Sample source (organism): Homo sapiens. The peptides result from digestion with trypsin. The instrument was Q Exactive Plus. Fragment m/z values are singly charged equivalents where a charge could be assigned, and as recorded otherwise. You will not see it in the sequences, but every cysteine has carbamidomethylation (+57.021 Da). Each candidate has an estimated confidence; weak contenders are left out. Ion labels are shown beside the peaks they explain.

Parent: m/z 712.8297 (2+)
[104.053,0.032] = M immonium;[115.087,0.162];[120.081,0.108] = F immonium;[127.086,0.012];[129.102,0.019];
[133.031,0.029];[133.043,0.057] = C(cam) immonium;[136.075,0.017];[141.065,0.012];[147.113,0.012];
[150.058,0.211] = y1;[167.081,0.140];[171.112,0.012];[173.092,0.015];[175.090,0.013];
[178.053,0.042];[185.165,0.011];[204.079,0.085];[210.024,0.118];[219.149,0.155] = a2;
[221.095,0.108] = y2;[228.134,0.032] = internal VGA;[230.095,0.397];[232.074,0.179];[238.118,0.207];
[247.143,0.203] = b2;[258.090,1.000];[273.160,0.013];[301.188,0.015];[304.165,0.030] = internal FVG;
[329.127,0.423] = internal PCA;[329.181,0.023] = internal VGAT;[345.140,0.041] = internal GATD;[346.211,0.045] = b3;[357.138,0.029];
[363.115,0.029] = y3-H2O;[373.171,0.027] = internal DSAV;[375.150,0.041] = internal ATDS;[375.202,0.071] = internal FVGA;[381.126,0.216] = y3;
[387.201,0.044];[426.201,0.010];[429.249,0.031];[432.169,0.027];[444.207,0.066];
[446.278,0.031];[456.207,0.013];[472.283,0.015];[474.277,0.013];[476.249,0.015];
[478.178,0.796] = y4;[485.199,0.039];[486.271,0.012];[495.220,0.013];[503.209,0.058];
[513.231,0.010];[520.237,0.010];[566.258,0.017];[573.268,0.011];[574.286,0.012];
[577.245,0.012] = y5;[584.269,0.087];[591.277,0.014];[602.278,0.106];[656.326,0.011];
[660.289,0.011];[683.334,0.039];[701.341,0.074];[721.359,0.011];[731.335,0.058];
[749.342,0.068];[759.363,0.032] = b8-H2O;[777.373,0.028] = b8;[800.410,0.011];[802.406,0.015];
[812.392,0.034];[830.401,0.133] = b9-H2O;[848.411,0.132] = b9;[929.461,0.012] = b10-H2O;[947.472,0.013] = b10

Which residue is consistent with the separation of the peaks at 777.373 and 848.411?
For a gap of 71.038, the match is alanine (A), with residue mass 71.037.

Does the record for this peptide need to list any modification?
No, none to report.

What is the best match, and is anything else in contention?
VFVGATDSAVPCAM
Assignment confidence: 0.99
Other contenders: none